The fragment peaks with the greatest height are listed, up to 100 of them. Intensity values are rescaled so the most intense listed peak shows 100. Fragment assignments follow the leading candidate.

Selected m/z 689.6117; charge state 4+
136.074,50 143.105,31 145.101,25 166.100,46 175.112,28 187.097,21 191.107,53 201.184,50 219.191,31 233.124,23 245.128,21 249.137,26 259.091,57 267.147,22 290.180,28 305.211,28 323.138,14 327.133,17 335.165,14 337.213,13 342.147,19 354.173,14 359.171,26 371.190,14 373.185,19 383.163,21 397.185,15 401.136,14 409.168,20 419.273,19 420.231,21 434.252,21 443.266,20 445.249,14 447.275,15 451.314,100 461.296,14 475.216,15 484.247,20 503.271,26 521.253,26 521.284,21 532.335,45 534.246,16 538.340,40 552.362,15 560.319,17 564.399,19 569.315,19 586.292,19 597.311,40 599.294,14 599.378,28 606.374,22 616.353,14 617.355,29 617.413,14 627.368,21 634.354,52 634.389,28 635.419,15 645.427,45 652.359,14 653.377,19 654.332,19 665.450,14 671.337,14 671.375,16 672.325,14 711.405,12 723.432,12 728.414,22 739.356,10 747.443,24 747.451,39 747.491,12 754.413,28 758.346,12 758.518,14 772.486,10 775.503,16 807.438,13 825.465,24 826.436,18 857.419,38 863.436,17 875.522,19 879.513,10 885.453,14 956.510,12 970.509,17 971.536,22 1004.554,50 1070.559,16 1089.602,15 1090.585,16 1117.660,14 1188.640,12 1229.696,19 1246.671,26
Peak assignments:
- 451.314: y1
- 538.340: y2
- 653.377: y3
- 754.413: y4
- 825.465: y5
- 956.510: y6
- 1070.559: y7
- 521.284: b2
- 747.451: b4
- 875.522: b5
- 1004.554: b6
- 1117.660: b7
- 1246.671: b8
- 807.438: y5-H2O
- 503.271: b2-H2O
- 616.353: b3-H2O
- 606.374: a3
- 359.171: internal LNM
- 371.190: internal LQE
- 136.074: immonium Y
- 305.211: intact tag
Top hit: [iTRAQ8plex]-DTLLQELEYYLNMATDSK[iTRAQ8plex]
Match probability: 99%
Other contenders: none close
Precursor error: -2.5 ppm
Intensity explained: 26%
Cleavages seen: 13 of 17
Observed mass: 2754.418 Da
Order taken from the database: D1-T2, Y9-L11

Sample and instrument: The biological material was derived from Arachis hypogaea. The sample: run type: fraction series; material: shell; extract: high-pH reversed-phase peptide fraction; itraq channels: mixed treatment conditions. Digestion enzyme: trypsin. Spectrometer: TripleTOF 5600.